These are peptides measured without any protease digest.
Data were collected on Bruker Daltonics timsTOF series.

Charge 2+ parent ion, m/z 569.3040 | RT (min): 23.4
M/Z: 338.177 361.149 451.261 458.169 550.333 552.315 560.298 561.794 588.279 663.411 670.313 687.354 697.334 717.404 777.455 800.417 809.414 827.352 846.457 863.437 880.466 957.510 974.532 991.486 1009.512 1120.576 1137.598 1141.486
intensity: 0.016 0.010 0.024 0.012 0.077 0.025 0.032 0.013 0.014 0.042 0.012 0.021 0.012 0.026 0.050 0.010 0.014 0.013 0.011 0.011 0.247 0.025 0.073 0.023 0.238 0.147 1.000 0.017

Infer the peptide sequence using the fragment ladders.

With a charge of 2+, the precursor at m/z 569.3040 amounts to 1136.593 Da as a neutral molecule.

y series, read from the C-terminus, beginning at water plus a proton (19.018):
y2 338.177: +319.159 = a gap that may be R + Y (this step gives no order)
y3 451.261: +113.084 = L/I
y4 550.333: +99.072 = V
y5 663.411: +113.078 = L/I
y6 777.455: +114.044 = N
y7 880.466: +103.011 = C
y8 1009.512: +129.046 = E
Remainder from the last y ion to MH+: 128.09 = K

The b-ion series, read from the N-terminus, with a start of 1.007 (one proton):
b 361.149: +360.142 = a gap that this step does not resolve
b 588.279: +227.130 = a gap that may be A + R, or L/I + N, or Q + V (this step gives no order)
b 687.354: +99.075 = V
(MH+ - H2O) less the final b ion: 432.24 = a gap that this step does not resolve

So far the sequence reads KECNLVL[319.159], with masses in place of the unread parts. Mass does not tell L from I, so L stands for either.

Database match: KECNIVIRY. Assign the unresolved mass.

RY accounts for the 319.159 gap (calc. 319.164).
Whole peptide: calculated 1136.601 Da, measured 1136.593.

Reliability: firm, 99%
Peak annotations: 338.177 y2; 361.149 b3; 451.261 y3; 458.169 b4-NH3; 550.333 y4; 560.298 precursor-H2O^2+; 588.279 b5; 663.411 y5; 670.313 b6-NH3; 687.354 b6; 777.455 y6; 800.417 b7; 863.437 y7-NH3; 880.466 y7; 991.486 y8-H2O; 1009.512 y8; 1137.598 precursor